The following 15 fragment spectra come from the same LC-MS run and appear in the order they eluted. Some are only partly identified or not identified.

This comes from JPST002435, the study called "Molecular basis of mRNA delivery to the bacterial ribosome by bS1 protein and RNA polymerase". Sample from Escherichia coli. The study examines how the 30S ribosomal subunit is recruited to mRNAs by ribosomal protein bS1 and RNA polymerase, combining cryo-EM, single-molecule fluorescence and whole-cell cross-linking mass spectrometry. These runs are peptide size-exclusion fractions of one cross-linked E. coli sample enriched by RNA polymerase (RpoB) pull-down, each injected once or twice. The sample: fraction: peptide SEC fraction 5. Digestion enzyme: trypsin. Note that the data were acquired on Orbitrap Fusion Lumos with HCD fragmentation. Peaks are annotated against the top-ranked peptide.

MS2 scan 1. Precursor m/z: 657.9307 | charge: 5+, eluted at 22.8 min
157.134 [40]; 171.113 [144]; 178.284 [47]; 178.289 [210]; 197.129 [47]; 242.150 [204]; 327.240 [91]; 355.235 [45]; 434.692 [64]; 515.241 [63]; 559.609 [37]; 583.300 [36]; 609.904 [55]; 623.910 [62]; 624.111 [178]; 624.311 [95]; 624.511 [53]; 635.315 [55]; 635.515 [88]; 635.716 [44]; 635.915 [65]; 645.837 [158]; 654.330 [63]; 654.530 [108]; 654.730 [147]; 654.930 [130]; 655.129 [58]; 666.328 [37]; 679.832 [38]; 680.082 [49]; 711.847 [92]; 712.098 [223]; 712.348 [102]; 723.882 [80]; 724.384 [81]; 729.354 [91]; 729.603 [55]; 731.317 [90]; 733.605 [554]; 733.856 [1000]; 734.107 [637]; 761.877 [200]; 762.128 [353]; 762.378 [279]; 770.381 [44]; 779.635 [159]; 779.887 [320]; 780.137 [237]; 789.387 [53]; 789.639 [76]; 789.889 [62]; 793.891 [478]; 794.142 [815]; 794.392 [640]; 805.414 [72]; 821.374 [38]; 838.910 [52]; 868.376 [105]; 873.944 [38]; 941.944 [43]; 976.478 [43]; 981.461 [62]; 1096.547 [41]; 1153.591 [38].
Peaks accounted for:
515.241 y4
731.317 y6
868.376 y7
434.692 y7^2
981.461 y8
645.837 y11^2
723.882 y13^2
805.414 y14^2
873.944 y15^2
623.910 y28^5
635.315 y29^5
171.113 b2
242.150 b3
355.235 b4
770.381 b15^2
838.910 b16^2
559.609 b16^3
1096.547 b21^2
327.240 a4
654.330 precursor-H2O^5
654.530 precursor-NH3^5
624.111 y28^5 isotope
624.311 y28^5 2nd isotope
624.511 y28^5 3rd isotope
635.515 y29^5 isotope
635.716 y29^5 2nd isotope
635.915 y29^5 3rd isotope
654.730 precursor-NH3^5 isotope
654.930 precursor-NH3^5 2nd isotope
655.129 precursor-NH3^5 3rd isotope
724.384 y13^2 isotope
Hits:
  LGAISGAHHVHQMAEHYGVPVILHTDHC[+57.0215]AK (highly likely, 90%)

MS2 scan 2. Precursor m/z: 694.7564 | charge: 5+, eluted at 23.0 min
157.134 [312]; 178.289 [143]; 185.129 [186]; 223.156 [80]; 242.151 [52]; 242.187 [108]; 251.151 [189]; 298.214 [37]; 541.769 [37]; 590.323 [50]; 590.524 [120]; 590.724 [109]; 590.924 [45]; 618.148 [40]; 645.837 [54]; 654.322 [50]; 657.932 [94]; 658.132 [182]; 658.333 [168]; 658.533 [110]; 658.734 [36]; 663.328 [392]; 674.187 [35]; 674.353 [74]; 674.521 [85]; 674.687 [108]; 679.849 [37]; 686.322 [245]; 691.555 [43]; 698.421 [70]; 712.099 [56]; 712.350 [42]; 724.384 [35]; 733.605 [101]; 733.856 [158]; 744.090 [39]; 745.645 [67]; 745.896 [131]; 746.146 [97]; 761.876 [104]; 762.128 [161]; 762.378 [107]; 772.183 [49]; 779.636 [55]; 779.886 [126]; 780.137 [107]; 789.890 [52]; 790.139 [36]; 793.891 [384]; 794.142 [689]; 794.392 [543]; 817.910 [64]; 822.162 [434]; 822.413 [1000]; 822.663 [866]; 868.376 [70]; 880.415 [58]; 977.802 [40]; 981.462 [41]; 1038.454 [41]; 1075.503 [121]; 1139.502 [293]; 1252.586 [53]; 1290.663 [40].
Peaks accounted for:
868.376 y7
981.462 y8
1290.663 y11
645.837 y11^2
977.802 y26^3
657.932 y30^5
185.129 b2
298.214 b3
157.134 a2
658.132 y30^5 isotope
658.333 y30^5 2nd isotope
658.533 y30^5 3rd isotope
Hits:
  AILGAISGAHHVHQMAEHYGVPVILHTDHC[+57.0215]AK (about even, 60%)
  another sequence or form (about even, 40%)

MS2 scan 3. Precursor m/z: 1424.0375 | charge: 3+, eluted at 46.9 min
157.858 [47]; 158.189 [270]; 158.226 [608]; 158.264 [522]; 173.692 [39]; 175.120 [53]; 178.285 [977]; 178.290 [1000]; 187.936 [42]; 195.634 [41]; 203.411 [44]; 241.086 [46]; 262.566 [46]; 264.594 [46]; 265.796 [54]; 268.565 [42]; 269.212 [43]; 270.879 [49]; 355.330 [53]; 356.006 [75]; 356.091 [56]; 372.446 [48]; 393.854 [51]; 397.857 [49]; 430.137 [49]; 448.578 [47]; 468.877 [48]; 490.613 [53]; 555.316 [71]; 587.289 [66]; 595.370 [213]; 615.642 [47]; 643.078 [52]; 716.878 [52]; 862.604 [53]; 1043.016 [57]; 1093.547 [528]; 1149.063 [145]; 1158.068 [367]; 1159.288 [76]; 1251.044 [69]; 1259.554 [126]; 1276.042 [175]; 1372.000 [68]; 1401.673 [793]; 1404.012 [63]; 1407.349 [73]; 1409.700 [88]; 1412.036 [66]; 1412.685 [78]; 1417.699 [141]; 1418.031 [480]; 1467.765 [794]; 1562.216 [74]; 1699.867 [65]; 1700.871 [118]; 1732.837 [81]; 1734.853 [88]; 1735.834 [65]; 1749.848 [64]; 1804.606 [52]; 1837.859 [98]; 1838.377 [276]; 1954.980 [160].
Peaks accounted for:
175.120 y1
595.370 y5
1734.853 y14
1093.547 y18^2
1158.068 y19^2
1401.673 y23^2
1467.765 b14
1954.980 b18
1837.859 b32^2
1149.063 y19-H2O^2
1417.699 precursor-H2O^3
1418.031 precursor-NH3^3
Hits:
  GRNEGVLQLSLNADPQFDEPPKESYC[+57.0215]EQIIMDHLGLR picked at isotope +1 (about even, 60%)
  another sequence or form (about even, 40%)

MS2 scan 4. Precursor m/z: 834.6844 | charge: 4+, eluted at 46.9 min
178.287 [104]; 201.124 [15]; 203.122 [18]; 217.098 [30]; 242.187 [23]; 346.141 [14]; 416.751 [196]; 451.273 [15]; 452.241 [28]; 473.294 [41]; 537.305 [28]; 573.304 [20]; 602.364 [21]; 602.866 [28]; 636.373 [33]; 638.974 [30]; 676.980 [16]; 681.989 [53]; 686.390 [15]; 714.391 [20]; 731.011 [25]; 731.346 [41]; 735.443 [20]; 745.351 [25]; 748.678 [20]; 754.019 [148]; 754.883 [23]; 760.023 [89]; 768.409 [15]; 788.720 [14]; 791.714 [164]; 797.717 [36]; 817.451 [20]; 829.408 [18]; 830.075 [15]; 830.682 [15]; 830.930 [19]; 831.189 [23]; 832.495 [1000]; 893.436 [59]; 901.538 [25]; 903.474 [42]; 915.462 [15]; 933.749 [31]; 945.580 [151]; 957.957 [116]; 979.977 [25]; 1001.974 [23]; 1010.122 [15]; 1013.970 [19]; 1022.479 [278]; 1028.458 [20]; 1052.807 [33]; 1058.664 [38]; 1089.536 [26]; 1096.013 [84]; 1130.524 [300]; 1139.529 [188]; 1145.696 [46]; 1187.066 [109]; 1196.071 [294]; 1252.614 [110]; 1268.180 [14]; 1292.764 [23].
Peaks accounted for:
537.305 y4
636.373 y5
735.443 y6
832.495 y7
416.751 y7^2
945.580 y8
473.294 y8^2
1058.664 y9
1145.696 y10
1292.764 y11
768.409 b7
754.883 b14^2
893.436 b16^2
957.957 b17^2
638.974 b17^3
1022.479 b18^2
681.989 b18^3
1096.013 b19^2
731.011 b19^3
1139.529 b20^2
760.023 b20^3
1196.071 b21^2
797.717 b21^3
1252.614 b22^2
242.187 y2-H2O
1013.970 b18-NH3^2
1130.524 b20-H2O^2
1187.066 b21-H2O^2
203.122 a2
201.124 internal-VT
573.304 internal-PVVNY
686.390 internal-PVVNYL
731.346 b19^3 isotope
Hits:
  VMVTSHLGRPTEGE[+14.0157]YNEEFSLLPVVNYLK (less likely, 15%)
  VMVTSHLGRPTE[+14.0157]GEYNEEFSLLPVVNYLK (less likely, 15%)
  VMVTSHLGR[+14.0157]PTEGEYNEEFSLLPVVNYLK (less likely, 5%)
  another sequence or form (more likely than not, 65%)
The fragments leave the site open.

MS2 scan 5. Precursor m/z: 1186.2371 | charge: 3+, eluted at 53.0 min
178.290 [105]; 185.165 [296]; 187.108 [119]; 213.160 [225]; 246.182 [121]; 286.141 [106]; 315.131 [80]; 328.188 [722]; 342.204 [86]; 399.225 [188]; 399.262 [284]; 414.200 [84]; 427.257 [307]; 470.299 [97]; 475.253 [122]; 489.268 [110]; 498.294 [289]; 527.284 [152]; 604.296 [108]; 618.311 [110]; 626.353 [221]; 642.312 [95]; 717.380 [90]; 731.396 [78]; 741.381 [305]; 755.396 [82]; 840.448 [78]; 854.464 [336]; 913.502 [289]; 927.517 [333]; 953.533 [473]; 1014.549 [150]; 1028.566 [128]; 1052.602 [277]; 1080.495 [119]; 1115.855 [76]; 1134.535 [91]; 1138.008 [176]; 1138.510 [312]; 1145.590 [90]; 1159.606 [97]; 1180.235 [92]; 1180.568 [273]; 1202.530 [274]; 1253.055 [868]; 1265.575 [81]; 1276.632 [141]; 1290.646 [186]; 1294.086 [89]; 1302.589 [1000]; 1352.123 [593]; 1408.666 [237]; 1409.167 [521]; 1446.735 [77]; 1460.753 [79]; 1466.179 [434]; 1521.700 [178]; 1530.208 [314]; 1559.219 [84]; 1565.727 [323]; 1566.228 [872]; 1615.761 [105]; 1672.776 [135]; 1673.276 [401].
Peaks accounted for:
246.182 y2
475.253 y5
604.296 y6
717.380 y7
913.502 y9
1014.549 y10
1145.590 y11
1276.632 y12
1446.735 y14
1080.495 y20^2
1138.008 y21^2
1202.530 y22^2
1253.055 y23^2
1302.589 y24^2
1352.123 y25^2
1408.666 y26^2
1466.179 y27^2
1530.208 y28^2
1565.727 y29^2
1672.776 y31^2
213.160 b2
328.188 b3
427.257 b4
498.294 b5
626.353 b6
741.381 b7
854.464 b8
953.533 b9
1052.602 b10
1294.086 y24-NH3^2
1521.700 y28-NH3^2
185.165 a2
399.262 a4
470.299 a5
1180.235 precursor-H2O^3
1180.568 precursor-NH3^3
286.141 internal-DVA
315.131 internal-AQD
342.204 internal-VIE
399.225 internal-VIEG
414.200 internal-DVAQ
1138.510 y21^2 isotope
1409.167 y26^2 isotope
1566.228 y29^2 isotope
1673.276 y31^2 isotope
Hits:
  LVDVAQDLVVTEDDC[+71.0371]GTHEGIMMTPVIEGGDVK (more likely than not, 70%)
  another sequence or form (less likely, 30%)

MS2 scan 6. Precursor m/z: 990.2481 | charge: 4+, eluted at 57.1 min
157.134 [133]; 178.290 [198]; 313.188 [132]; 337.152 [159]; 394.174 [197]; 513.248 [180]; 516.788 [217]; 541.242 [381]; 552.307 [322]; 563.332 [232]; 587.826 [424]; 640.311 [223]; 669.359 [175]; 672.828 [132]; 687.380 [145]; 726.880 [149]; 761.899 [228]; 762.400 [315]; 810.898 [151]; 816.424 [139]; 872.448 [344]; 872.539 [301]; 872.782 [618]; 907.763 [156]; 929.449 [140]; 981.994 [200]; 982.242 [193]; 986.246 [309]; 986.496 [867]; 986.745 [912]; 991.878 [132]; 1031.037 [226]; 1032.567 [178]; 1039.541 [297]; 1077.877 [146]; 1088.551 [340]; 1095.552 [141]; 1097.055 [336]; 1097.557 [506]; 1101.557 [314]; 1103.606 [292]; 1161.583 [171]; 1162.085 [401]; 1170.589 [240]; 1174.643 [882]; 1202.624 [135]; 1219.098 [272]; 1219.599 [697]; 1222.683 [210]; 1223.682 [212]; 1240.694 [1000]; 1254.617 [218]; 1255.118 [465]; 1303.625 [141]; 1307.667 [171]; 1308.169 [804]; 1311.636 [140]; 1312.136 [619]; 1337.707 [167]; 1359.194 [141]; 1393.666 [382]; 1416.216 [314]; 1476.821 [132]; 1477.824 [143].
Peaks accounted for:
981.994 y17^2
1307.667 y24^2
929.449 y16-H2O^2
337.152 b3-H2O
394.174 b4-H2O
541.242 b5-H2O
640.311 b6-H2O
Hits:
  EPQGFVADATINTPN[+0.9840]GVLVASGKHEDMYTAINELINK (about even, 50%)
  another sequence or form (about even, 50%)

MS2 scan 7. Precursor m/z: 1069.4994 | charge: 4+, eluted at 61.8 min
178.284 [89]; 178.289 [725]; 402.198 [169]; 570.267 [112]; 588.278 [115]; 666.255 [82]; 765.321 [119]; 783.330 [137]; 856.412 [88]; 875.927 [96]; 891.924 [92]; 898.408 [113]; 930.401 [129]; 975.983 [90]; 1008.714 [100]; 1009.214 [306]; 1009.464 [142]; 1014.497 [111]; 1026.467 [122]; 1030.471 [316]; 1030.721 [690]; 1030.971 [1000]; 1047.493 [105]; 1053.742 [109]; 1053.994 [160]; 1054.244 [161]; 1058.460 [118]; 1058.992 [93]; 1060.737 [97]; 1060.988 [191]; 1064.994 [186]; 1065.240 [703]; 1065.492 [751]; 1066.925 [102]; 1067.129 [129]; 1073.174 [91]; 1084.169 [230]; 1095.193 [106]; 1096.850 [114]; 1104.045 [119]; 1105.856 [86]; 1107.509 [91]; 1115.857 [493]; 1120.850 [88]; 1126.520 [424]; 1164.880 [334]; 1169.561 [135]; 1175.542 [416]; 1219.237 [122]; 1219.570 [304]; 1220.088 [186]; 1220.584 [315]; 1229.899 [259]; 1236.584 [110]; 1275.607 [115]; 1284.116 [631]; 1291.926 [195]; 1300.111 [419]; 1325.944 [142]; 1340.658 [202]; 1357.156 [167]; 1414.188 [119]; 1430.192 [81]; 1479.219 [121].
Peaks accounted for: none
Hits: unassigned

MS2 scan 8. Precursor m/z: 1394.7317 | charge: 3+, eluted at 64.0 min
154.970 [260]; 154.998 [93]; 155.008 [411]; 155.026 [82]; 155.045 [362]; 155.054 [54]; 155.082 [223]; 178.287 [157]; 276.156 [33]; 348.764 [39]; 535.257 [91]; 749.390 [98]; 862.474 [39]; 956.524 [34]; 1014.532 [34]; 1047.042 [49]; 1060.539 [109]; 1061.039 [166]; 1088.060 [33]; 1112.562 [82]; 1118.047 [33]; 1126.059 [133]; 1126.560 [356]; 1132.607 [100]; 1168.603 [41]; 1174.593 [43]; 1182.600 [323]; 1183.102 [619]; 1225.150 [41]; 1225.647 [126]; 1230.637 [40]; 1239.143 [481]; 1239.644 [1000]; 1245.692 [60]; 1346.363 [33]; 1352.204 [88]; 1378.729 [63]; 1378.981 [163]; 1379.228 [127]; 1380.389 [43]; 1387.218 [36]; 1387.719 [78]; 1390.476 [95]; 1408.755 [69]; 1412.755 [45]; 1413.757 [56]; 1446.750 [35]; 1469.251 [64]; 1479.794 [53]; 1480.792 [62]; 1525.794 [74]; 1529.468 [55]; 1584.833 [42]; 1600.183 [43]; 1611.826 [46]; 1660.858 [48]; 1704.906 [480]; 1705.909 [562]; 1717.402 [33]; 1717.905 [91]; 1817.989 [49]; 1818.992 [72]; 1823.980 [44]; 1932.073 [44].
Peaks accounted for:
276.156 y2
535.257 y4
749.390 y6
862.474 y7
1132.607 y10
1245.692 y11
1408.755 y12
1479.794 y13
1705.909 y15
1818.992 y16
1932.073 y17
1584.833 y27^2
1014.532 b9
1412.755 b12
1060.539 b18^2
1126.059 b19^2
1182.600 b20^2
1239.143 b21^2
1352.204 b23^2
1387.719 b24^2
1469.251 b25^2
1525.794 b26^2
1660.858 b29^2
1717.402 b30^2
1230.637 b21-NH3^2
1061.039 b18^2 isotope
1183.102 b20^2 isotope
1239.644 b21^2 isotope
1413.757 b12 isotope
1480.792 y13 isotope
1717.905 b30^2 isotope
Hits:
  LPAVNNIYELREPIAEC[+57.0215]HMLLPQ[+0.9840]AYLGNVITLC[+57.0215]VEK (less likely, 25%)
  LPAVN[+0.9840]NIYELREPIAEC[+57.0215]HMLLPQAYLGNVITLC[+57.0215]VEK (less likely, 5%)
  another sequence or form (more likely than not, 70%)
The fragments leave the site open.

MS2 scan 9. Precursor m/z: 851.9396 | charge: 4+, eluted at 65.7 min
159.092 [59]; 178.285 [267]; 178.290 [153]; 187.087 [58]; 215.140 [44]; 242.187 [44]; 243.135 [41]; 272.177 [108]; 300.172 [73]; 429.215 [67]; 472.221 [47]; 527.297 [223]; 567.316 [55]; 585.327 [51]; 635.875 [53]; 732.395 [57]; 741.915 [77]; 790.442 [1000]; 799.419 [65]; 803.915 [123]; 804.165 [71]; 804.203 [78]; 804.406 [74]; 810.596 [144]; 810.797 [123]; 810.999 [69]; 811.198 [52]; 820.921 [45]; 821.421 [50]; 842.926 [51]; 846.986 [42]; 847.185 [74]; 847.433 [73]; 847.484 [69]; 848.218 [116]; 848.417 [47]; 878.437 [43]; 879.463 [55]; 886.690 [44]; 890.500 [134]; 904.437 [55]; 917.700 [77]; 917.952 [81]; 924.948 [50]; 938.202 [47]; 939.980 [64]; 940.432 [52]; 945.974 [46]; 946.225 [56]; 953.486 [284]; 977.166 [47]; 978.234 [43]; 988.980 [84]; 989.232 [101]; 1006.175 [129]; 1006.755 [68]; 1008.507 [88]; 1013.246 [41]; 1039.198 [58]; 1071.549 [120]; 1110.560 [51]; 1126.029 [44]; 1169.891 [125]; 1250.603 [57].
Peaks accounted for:
635.875 y11^2
741.915 y13^2
790.442 y14^2
527.297 y14^3
846.986 y15^2
890.500 y16^2
799.419 y22^3
585.327 b6
732.395 b7
879.463 b8
1008.507 b9
567.316 b6-H2O
847.185 precursor-H2O^4
847.433 precursor-NH3^4
847.484 y15^2 isotope
Hits:
  AGLETLFFEPEGEGFSLPPDSPALHVIQHIR picked at isotope +1 (highly likely, 90%)

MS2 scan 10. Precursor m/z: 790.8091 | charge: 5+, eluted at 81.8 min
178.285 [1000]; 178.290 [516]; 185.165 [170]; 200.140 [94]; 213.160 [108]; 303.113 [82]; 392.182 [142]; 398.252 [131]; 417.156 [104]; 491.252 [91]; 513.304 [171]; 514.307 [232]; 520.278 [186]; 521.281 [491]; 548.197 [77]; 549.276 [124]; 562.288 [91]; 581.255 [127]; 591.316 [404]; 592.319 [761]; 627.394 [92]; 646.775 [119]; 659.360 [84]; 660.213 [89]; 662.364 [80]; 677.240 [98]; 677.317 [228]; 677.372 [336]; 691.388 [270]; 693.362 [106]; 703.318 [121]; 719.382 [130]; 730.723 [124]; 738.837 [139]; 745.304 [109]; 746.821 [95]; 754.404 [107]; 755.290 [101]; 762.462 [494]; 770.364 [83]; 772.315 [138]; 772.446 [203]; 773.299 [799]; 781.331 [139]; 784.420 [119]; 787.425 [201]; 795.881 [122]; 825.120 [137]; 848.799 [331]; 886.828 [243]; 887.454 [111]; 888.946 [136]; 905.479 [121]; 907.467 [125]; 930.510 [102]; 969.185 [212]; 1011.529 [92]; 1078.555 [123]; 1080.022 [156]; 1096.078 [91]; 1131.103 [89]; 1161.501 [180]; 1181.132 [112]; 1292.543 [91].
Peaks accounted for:
907.467 y7
887.454 y16^2
730.723 y19^3
1131.103 y20^2
754.404 y20^3
787.425 y21^3
825.120 y22^3
848.799 y23^3
1011.529 y27^3
398.252 b3
770.364 b6
1161.501 b9
581.255 b9^2
1292.543 b10
646.775 b10^2
703.318 b11^2
738.837 b12^2
592.319 b5-H2O
Hits:
  RLQPDC[+57.0215]FEDMIALVALFRPGPLQSGMVDNFIDRK picked at isotope +1 (highly likely, 90%)

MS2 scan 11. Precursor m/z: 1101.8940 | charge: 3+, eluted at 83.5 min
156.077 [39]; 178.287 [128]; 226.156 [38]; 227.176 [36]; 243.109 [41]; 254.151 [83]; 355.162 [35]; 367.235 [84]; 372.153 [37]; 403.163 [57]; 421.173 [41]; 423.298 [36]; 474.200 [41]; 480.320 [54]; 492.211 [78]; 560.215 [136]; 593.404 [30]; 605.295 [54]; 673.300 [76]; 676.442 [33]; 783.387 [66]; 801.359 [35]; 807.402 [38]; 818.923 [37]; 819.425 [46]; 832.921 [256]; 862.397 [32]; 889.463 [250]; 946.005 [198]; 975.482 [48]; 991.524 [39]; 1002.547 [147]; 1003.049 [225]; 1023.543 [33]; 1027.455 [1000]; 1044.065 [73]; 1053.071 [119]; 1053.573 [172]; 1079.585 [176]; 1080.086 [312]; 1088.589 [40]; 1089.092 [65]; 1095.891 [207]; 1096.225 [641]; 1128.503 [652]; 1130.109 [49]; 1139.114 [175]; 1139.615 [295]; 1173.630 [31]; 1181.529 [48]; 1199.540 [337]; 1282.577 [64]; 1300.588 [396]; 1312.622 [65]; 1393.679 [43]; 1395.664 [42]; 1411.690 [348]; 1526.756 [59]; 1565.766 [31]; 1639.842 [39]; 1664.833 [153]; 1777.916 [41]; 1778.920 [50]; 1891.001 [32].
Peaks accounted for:
156.077 y1
243.109 y2
372.153 y3
560.215 y5
673.300 y6
801.359 y7
1027.455 y9
1128.503 y10
1199.540 y11
1300.588 y12
1526.756 y14
1639.842 y15
421.173 b3
492.211 b4
605.295 b5
862.397 b7
975.482 b8
1312.622 b11
1411.690 b12
1565.766 b14
783.387 b14^2
1664.833 b15
832.921 b15^2
1777.916 b16
889.463 b16^2
1891.001 b17
946.005 b17^2
1002.547 b18^2
1053.071 b19^2
1088.589 b20^2
1139.114 b21^2
1181.529 y11-H2O
1282.577 y12-H2O
1395.664 y13-H2O
1778.920 y17-NH3
403.163 b3-H2O
474.200 b4-H2O
1393.679 b12-H2O
1044.065 b19-H2O^2
1079.585 b20-H2O^2
1080.086 b20-NH3^2
1130.109 b21-H2O^2
1095.891 precursor-H2O^3
1096.225 precursor-NH3^3
227.176 internal-LL
254.151 internal-VPG
355.162 internal-PEQ
367.235 internal-PGVL
480.320 internal-PGVLL
593.404 internal-PGVLLL
1003.049 b18^2 isotope
1053.573 b19^2 isotope
1089.092 b20^2 isotope
1139.615 b21^2 isotope
Hits:
  EYQAIEQLAEHVPGVLLLTATPEQLGMESH (almost certain, 99%)

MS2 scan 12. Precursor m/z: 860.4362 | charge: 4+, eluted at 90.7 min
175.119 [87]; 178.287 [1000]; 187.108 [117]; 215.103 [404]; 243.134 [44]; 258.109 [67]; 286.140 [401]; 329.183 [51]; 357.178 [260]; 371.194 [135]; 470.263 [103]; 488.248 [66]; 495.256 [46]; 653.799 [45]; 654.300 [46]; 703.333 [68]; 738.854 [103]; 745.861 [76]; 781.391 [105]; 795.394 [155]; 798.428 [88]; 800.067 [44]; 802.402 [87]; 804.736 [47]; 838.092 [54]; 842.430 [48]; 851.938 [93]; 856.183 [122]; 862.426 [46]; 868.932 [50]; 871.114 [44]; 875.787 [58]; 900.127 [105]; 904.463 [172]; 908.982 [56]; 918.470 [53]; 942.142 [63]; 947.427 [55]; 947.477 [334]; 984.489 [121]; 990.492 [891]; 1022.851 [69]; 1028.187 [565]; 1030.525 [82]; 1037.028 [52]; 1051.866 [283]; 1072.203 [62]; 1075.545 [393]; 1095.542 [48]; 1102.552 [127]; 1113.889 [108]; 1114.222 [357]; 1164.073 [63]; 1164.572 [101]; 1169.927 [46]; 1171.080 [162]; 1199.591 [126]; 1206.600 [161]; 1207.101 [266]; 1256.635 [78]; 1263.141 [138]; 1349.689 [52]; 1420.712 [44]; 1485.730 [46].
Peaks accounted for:
175.119 y1
488.248 y8^2
703.333 y12^2
738.854 y13^2
795.394 y14^2
851.938 y15^2
1037.028 y18^2
1102.552 y19^2
1171.080 y20^2
1206.600 y21^2
804.736 y21^3
1263.141 y22^2
842.430 y22^3
1420.712 y25^2
947.477 y25^3
990.492 y26^3
1028.187 y27^3
1051.866 y28^3
1075.545 y29^3
1113.889 y30^3
215.103 b2
286.140 b3
357.178 b4
470.263 b5
868.932 b16^2
187.108 a2
329.183 a4
856.183 precursor-NH3^4
243.134 internal-IE
258.109 internal-NE[+14.0157]
371.194 internal-NE[+14.0157]L
1114.222 y30^3 isotope
1207.101 y21^2 isotope
Hits:
  VDAAIEESVIAHMNE[+14.0157]LLIALSDDAELSREDR (more likely than not, 80%)
  another sequence or form (less likely, 20%)

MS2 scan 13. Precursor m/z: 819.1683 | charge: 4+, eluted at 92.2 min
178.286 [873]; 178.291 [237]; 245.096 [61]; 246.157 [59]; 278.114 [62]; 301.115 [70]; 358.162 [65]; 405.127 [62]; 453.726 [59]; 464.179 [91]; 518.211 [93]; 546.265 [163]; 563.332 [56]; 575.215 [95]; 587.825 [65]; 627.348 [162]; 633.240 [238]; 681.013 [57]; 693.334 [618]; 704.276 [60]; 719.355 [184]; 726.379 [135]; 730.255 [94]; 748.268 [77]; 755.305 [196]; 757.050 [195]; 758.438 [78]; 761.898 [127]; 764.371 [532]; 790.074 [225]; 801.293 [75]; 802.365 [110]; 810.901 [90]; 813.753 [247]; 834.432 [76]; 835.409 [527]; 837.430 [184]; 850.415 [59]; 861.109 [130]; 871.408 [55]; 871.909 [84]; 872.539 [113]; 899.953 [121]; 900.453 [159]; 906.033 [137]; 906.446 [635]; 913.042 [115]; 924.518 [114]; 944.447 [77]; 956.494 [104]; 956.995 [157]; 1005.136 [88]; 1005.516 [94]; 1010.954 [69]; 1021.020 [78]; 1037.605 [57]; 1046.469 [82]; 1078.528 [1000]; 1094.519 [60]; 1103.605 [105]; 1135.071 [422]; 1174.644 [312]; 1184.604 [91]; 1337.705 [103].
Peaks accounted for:
246.157 y2
546.265 y5
693.334 y6
764.371 y7
835.409 y8
906.446 y9
453.726 y9^2
1005.516 y10
627.348 b5
924.518 b8
1037.605 b9
834.432 b14^2
899.953 b15^2
956.494 b16^2
1021.020 b17^2
681.013 b17^3
1078.528 b18^2
719.355 b18^3
1135.071 b19^2
757.050 b19^3
1184.604 b20^2
790.074 b20^3
813.753 b21^3
837.430 b22^3
861.109 b23^3
301.115 internal-NDA
358.162 internal-LED
900.453 b15^2 isotope
956.995 b16^2 isotope
Hits:
  RVE[+14.0157]IDPSLLE[+14.0157]DDKEMLEDLVAAAFNDAAR (less likely, 15%)
  RVE[+14.0157]IDPSLLEDDKE[+14.0157]MLEDLVAAAFNDAAR (less likely, 15%)
  R[+14.0157]VEIDPSLLE[+14.0157]DDKEMLEDLVAAAFNDAAR (less likely, 5%)
  R[+14.0157]VEIDPSLLEDDKE[+14.0157]MLEDLVAAAFNDAAR (less likely, 5%)
  another sequence or form (about even, 60%)
The fragments leave the site open.

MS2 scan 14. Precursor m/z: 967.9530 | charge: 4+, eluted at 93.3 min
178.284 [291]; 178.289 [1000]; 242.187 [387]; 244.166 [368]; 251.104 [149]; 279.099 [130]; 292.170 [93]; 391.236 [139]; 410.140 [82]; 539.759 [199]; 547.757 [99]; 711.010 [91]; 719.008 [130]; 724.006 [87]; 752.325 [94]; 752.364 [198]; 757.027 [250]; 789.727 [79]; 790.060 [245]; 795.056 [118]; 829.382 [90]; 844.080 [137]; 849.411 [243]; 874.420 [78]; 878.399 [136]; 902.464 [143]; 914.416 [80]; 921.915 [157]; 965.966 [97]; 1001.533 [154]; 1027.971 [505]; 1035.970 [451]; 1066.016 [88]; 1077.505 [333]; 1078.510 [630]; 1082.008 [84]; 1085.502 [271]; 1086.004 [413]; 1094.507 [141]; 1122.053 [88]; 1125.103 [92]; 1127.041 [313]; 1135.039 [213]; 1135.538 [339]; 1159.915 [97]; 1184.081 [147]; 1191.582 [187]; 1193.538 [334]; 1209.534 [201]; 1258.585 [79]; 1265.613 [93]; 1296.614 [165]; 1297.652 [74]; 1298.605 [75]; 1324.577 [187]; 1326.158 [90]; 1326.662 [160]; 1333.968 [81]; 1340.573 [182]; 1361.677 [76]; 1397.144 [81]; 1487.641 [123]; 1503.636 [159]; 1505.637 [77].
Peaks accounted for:
244.166 y2
391.236 y3
1078.510 y9
539.759 y9^2
1193.538 y10
1324.577 y11
1487.641 y12
874.420 b8
921.915 b16^2
1035.970 b18^2
1085.502 b19^2
724.006 b19^3
1135.039 b20^2
757.027 b20^3
1191.582 b21^2
410.140 internal-DFM[+15.9949]
1086.004 b19^2 isotope
1135.538 b20^2 isotope
Hits:
  LNGDHVTHPDFM[+15.9949]LYDALDVVLYMDPMC[+57.0215]LDAFPK (more likely than not, 75%)
  LNGDHVTHPDFMLYDALDVVLYM[+15.9949]DPMC[+57.0215]LDAFPK (less likely, 10%)
  another sequence or form (less likely, 15%)
The fragments leave the site open.

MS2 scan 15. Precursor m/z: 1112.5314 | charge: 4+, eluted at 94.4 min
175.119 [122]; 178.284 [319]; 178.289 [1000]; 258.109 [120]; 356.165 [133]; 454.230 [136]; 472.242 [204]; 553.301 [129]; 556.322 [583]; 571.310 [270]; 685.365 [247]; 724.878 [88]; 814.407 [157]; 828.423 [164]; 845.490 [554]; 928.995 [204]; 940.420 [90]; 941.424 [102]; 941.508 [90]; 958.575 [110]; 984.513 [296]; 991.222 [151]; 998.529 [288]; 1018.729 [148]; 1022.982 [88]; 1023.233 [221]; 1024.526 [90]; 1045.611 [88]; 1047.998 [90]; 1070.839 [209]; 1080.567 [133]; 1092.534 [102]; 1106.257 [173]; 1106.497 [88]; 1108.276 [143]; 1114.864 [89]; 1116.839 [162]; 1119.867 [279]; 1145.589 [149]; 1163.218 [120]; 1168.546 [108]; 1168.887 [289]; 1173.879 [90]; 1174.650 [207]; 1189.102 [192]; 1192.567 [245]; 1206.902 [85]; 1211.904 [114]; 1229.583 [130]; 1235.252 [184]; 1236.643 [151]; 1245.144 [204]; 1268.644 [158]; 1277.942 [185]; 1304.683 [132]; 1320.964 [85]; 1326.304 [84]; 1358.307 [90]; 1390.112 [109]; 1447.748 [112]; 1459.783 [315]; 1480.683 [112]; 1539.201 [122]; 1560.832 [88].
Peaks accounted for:
175.119 y1
556.322 y5
685.365 y6
814.407 y7
984.513 y9
1173.879 y31^3
472.242 b5
571.310 b6
1080.567 y10-NH3
454.230 b5-H2O
553.301 b6-H2O
Hits:
  EGSVVVPVC[+57.0215]AAVEADIAELDDEERDEFM[+15.9949]QELGLEEPGLNR picked at isotope +1 (about even, 60%)
  another sequence or form (about even, 40%)